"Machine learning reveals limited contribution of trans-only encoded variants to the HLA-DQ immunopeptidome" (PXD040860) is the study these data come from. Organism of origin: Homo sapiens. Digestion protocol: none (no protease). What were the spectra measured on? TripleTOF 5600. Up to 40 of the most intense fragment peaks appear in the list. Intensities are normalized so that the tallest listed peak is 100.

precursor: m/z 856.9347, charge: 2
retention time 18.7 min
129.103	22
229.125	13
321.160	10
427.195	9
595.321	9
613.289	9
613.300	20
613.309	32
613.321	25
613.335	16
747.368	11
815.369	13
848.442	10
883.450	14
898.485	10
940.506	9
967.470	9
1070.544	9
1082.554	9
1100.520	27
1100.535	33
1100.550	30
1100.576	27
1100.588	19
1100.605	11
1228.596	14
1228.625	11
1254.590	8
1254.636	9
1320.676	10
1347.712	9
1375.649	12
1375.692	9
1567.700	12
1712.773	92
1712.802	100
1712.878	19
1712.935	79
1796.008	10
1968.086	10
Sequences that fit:
#1 [Acetyl]-SVNVNRSVSDQFYR (90%)
Share of listed intensity explained: 16%
Order not shown by the fragments: S1-V8, S9-D10, Y13-R14
Fragment assignments: y(2)-NH3 at 321.16, y(4) at 613.31, y(6) at 815.37, b(8) at 898.49, b(10) at 1100.54, b(11) at 1228.60, y(10)-NH3 at 1254.59, b(12) at 1375.65